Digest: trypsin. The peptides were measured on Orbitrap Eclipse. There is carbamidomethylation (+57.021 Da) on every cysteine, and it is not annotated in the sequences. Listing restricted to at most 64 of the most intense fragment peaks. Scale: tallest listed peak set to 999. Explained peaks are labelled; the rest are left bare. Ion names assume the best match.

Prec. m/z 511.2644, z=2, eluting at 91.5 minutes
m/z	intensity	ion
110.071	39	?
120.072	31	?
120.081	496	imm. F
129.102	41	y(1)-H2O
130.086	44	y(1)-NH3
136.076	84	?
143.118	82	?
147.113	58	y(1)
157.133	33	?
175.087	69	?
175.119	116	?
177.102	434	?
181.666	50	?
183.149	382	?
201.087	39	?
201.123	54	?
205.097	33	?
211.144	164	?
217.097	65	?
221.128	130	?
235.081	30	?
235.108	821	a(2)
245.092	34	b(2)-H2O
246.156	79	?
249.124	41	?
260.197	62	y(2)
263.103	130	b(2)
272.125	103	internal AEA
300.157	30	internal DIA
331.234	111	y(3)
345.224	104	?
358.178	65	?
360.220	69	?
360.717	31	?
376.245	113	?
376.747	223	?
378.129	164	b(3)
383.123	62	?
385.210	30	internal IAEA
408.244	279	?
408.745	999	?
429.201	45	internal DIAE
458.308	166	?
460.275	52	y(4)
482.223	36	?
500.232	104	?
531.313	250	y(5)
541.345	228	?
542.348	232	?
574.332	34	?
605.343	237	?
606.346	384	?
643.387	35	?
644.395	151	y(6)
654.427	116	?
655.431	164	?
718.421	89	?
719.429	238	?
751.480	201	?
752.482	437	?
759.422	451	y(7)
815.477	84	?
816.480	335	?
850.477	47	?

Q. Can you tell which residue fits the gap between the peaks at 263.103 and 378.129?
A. The gap comes to 115.026. The residue that fits is aspartate (D), residue mass 115.027.

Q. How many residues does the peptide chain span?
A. Length: 9 residues.

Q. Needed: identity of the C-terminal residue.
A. K, lysine.

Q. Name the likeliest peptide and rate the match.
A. DFDIAEALK
Certainty: 99%
Apparently also in the isolation window: GFPLM[Oxidation]LVAR (2+), giving y(1) 175.12, b(2) 205.10, y(2) 246.16, y(3) 345.22, y(4) 458.31, y(5) 605.34, y(7) 815.48